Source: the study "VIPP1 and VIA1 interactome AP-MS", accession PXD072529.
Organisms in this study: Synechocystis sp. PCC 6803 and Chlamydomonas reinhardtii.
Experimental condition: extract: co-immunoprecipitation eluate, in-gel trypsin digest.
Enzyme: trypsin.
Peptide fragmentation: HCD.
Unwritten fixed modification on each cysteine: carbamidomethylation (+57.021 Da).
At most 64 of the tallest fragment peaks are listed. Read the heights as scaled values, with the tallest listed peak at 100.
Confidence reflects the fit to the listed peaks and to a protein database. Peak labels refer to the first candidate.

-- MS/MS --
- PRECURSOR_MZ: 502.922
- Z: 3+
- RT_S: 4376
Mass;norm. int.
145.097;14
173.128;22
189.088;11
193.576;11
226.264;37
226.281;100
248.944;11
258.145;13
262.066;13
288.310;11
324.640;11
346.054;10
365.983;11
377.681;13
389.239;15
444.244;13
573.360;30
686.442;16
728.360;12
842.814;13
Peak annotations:
y3 389.239
y5 573.360
y6 686.442
y2-H2O 258.145
a2 145.097
Interpretation: ATSTESDEIALLEK
Reliability: toss-up, 60%
Competing matches: none found
Measured neutral mass: 1505.744 Da